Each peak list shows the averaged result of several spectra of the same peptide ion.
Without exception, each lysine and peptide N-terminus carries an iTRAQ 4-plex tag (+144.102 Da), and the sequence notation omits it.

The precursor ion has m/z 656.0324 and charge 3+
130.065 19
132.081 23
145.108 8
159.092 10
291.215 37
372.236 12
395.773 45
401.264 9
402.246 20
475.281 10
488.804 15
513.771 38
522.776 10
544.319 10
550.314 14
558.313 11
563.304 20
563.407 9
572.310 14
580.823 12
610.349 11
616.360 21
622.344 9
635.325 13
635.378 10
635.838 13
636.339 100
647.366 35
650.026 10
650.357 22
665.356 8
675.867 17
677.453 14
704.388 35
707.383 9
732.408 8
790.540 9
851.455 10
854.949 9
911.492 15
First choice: LNMLMNEADINKK 99%
Share of listed intensity explained: 37%
Bonds covered: 10 of 12
Ion assignments:
130.065 19 none
132.081 23 none
145.108 8 whole tag
159.092 10 none
291.215 37 y1
372.236 12 b2
395.773 45 y4^2+
401.264 9 none
402.246 20 none
475.281 10 a3
488.804 15 y6^2+
513.771 38 none
522.776 10 none
544.319 10 y7-H2O^2+
550.314 14 none
558.313 11 none
563.304 20 none
563.407 9 y2
572.310 14 none
580.823 12 none
610.349 11 y8^2+
616.360 21 b4
622.344 9 none
635.325 13 none
635.378 10 none
635.838 13 none
636.339 100 none
647.366 35 none
650.026 10 prec-H2O^3+
650.357 22 prec-NH3^3+
665.356 8 none
675.867 17 y9^2+
677.453 14 y3
704.388 35 none
707.383 9 none
732.408 8 y10^2+
790.540 9 y4
851.455 10 none
854.949 9 y12^2+
911.492 15 none

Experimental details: Sample source (organism): Plasmodium falciparum. Fragmentation method: HCD.